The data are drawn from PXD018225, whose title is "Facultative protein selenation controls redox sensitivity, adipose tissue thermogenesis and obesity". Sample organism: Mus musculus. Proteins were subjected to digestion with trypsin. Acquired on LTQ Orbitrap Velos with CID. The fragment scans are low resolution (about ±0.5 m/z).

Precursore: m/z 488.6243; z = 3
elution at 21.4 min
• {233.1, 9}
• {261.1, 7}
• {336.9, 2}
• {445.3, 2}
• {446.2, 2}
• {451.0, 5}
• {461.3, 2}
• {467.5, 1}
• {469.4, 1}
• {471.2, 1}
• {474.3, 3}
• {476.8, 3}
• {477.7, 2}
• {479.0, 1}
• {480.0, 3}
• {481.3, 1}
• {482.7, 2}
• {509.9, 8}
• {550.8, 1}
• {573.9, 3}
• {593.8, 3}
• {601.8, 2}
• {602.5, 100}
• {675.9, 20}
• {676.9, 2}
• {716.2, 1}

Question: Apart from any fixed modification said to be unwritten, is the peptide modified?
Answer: Yes. Present: a TMT 6/10/11-plex tag on K10.

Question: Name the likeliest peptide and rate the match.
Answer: IFGQANTSLK[TMT6plex]R, almost certain

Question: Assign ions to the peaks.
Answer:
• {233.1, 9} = a2
• {261.1, 7} = b2
• {336.9, 2} = ?
• {445.3, 2} = ?
• {446.2, 2} = ?
• {451.0, 5} = y10 3+
• {461.3, 2} = ?
• {467.5, 1} = ?
• {469.4, 1} = ?
• {471.2, 1} = ?
• {474.3, 3} = y6 2+
• {476.8, 3} = ?
• {477.7, 2} = ?
• {479.0, 1} = ?
• {480.0, 3} = ?
• {481.3, 1} = ?
• {482.7, 2} = ?
• {509.9, 8} = y7 2+
• {550.8, 1} = ?
• {573.9, 3} = y8 2+
• {593.8, 3} = ?
• {601.8, 2} = ?
• {602.5, 100} = y9 2+
• {675.9, 20} = y10 2+
• {676.9, 2} = ?
• {716.2, 1} = ?

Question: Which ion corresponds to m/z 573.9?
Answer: mz=573.9; ion=y8 2+; description=the last 8 residues (QANTSLKR), charge 2+